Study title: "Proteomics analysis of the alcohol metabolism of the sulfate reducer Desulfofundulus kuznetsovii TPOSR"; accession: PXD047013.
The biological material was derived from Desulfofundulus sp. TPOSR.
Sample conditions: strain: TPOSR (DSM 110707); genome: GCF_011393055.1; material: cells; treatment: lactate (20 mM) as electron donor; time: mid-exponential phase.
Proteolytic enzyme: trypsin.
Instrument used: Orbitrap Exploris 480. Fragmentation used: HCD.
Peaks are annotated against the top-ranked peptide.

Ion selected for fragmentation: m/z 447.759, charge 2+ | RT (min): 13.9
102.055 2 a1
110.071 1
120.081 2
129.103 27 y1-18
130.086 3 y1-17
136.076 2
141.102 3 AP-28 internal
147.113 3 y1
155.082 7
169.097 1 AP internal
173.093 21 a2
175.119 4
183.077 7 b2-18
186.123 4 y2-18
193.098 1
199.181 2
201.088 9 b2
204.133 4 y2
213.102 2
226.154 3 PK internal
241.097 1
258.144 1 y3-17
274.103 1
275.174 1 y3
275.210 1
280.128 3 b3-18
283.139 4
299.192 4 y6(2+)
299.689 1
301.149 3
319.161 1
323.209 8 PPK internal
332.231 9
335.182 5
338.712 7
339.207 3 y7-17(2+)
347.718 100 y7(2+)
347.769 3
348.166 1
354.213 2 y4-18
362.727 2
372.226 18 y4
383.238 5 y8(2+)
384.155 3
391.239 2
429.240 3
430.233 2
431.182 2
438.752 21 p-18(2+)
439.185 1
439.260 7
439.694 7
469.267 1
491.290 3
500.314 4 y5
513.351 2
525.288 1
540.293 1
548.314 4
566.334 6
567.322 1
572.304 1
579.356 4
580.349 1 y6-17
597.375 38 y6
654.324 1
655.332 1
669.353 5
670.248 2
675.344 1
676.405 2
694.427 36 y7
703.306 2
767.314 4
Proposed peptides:
#1 EAPPKPAGK [0.99]
Calculated monoisotopic mass: 893.4971 Da; Bonds covered: 8 of 8; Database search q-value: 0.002; Observed mass: 893.503 Da; Peptide ends: one end was not made by the enzyme; Order not shown by the fragments: none